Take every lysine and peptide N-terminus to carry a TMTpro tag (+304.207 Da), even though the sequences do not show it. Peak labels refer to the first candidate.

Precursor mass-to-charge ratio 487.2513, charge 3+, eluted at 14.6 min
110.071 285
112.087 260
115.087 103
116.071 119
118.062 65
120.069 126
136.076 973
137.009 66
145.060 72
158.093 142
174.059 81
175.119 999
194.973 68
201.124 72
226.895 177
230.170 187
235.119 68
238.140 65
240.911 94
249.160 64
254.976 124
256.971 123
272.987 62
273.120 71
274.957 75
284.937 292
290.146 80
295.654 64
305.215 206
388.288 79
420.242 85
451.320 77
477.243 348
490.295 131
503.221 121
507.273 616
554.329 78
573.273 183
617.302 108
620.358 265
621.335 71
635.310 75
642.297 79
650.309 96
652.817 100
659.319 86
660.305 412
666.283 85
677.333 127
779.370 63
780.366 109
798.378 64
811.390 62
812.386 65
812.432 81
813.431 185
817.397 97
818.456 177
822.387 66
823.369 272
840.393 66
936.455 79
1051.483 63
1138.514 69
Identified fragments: y1 (175.119); y2 (290.146); y5(2+) (295.654); y6 (677.333); y7 (840.393); y8(2+) (477.243); b2 (507.273); b3 (620.358); y1-NH3 (158.093); y2-NH3 (273.120); y5-NH3 (573.273); y6-H2O (659.319); y6-NH3 (660.305); y7-H2O (822.387); y7-NH3 (823.369); y8-NH3 (936.455); y9-NH3 (1051.483); internal SG (145.060); R-NH3 immonium (112.087); Y immonium (136.076); tag ion (305.215)
Proposed sequence: SDLYSSGRDR
Match probability: 0.99
Modifications: only the fixed ones | Molecular formula: C54[13C]7H99N17[15N]2O22 | Mass error: -4.6 ppm | Explained intensity: 55% | Backbone bonds with an ion: 6 of 9 | From protein: RNA-binding motif protein, X chromosome (RBMX, P38159) | Location: 332-341

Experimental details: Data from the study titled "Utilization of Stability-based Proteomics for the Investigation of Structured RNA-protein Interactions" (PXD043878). The specimen is from Homo sapiens. Experimental condition: strain: LNCaP; material: nuclear lysate. The enzyme used for digestion was trypsin. Acquired on Orbitrap Exploris 480 with HCD.